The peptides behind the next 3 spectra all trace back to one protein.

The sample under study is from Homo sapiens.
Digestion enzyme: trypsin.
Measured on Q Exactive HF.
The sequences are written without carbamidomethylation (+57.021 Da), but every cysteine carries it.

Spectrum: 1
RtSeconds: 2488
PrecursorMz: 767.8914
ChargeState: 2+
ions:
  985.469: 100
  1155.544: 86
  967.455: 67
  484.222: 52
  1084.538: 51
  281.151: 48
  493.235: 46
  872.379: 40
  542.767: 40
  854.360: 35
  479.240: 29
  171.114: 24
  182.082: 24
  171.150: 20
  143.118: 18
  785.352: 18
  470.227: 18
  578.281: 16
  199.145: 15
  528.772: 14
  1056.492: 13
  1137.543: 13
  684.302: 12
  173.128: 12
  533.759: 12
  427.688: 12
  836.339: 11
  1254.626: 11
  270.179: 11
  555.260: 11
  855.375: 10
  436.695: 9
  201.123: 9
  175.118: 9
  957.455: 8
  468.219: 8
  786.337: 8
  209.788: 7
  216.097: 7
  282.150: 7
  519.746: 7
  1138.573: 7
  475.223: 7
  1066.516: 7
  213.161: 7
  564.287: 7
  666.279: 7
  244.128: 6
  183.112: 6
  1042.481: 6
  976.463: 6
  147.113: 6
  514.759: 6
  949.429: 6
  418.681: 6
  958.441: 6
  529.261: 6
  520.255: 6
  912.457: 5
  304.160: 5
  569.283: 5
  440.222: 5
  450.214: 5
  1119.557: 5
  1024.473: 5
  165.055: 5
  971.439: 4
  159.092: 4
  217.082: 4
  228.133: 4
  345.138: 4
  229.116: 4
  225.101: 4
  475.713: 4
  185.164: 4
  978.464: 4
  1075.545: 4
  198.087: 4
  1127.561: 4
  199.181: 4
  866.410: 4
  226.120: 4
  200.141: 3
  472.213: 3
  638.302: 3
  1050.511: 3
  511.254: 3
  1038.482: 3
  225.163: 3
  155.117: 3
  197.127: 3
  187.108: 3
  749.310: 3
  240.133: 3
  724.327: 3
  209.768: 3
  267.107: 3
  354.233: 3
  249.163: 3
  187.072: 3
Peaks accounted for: 182.082 is y_1, 281.151 is y_2, 244.128 is b_3, 468.219 is b_5, 555.260 is b_6, 684.302 is b_7, 785.352 is b_8, 872.379 is b_9, 436.695 is b_9++, 985.469 is b_10, 493.235 is b_10++, 1084.538 is b_11, 542.767 is b_11++, 1155.544 is b_12, 578.281 is b_12++, 1254.626 is b_13, 226.120 is b_3-H2O, 450.214 is b_5-H2O, 666.279 is b_7-H2O, 854.360 is b_9-H2O, 427.688 is b_9-H2O++, 967.455 is b_10-H2O, 484.222 is b_10-H2O++, 1066.516 is b_11-H2O, 533.759 is b_11-H2O++, 1137.543 is b_12-H2O, 569.283 is b_12-H2O++, 143.118 is int VA-CO, 171.114 is int VA, 171.150 is int VV-CO, 173.128 is int SL-CO, 183.112 is int SL-H2O, 185.164 is int LV-CO, 187.108 is int VS, 199.145 is int VV, 201.123 is int SL, 213.161 is int LV, 217.082 is int SE, 225.101 is int SH
Peptide call: SGVSHSETSLVAVVY, probability 99%

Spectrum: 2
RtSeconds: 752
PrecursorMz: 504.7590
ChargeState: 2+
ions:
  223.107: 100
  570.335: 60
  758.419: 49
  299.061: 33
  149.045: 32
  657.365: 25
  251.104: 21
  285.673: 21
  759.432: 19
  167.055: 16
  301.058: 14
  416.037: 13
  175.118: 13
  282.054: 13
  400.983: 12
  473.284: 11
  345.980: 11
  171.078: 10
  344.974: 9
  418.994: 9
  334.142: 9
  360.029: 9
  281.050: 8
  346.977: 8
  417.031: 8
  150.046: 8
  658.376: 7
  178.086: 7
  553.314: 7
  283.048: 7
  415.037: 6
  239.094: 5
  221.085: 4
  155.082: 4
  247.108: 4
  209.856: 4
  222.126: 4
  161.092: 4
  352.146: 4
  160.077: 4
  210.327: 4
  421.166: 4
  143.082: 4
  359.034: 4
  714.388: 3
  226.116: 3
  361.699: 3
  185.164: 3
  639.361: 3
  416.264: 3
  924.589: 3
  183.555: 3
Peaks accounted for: 175.118 is y_1, 416.264 is y_3, 473.284 is y_4, 570.335 is y_5, 285.673 is y_5++, 657.365 is y_6, 758.419 is y_7, 251.104 is b_2, 352.146 is b_3, 553.314 is y_5-NH3, 639.361 is y_6-H2O, 334.142 is b_3-H2O, 421.166 is b_4-H2O, 223.107 is a_2, 155.082 is int PG
Peptide call: SYTSPGLQR, probability 99%

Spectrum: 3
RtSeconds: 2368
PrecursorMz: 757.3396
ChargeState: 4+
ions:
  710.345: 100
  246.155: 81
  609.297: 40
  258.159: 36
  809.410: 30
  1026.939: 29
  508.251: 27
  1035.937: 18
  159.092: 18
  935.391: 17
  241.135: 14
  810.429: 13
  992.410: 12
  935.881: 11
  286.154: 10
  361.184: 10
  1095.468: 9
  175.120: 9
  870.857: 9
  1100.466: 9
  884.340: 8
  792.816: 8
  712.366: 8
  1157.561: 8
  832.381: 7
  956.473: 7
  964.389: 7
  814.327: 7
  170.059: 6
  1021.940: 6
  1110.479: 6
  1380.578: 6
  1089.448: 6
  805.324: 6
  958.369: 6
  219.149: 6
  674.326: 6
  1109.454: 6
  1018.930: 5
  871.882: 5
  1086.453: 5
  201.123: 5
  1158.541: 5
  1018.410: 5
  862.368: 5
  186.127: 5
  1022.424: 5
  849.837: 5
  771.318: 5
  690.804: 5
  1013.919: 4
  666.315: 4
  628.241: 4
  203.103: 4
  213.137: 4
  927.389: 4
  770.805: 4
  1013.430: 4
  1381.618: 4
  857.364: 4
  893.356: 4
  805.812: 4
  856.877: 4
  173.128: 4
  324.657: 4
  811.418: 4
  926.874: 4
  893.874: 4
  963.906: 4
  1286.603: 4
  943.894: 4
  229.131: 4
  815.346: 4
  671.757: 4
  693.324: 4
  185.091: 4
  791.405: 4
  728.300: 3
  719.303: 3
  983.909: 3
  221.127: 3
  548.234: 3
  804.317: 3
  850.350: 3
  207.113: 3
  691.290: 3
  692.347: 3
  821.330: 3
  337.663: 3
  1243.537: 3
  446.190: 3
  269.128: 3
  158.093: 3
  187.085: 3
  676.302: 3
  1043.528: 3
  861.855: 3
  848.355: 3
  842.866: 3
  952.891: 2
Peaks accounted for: 175.120 is y_1, 246.155 is y_2, 361.184 is y_3, 508.251 is y_4, 609.297 is y_5, 710.345 is y_6, 809.410 is y_7, 956.473 is y_8, 1043.528 is y_9, 1157.561 is y_11, 1286.603 is y_12, 286.154 is b_2, 446.190 is b_3, 832.381 is b_6, 1089.448 is b_8, 1243.537 is b_10, 1380.578 is b_11, 690.804 is b_11++, 770.805 is b_12++, 814.327 is b_13++, 870.857 is b_14++, 935.391 is b_15++, 963.906 is b_16++, 992.410 is b_17++, 1035.937 is b_18++, 1109.454 is b_19++, 158.093 is y_1-NH3, 229.131 is y_2-NH3, 692.347 is y_6-H2O, 693.324 is y_6-NH3, 791.405 is y_7-H2O, 815.346 is b_6-NH3, 805.324 is b_13-H2O++, 805.812 is b_13-NH3++, 861.855 is b_14-H2O++, 862.368 is b_14-NH3++, 926.874 is b_15-NH3++, 983.909 is b_17-NH3++, 1026.939 is b_18-H2O++, 1100.466 is b_19-H2O++, 258.159 is a_2, 173.128 is int SL-CO, 185.091 is int TT-H2O, 201.123 is int SL, 203.103 is int TT, 159.092 is Imm-W
Peptide call: WVCTERPCPGHCSLEGGSFVTTFDAR, probability 99%

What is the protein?
Mucin-6 (MUC6, Q6W4X9).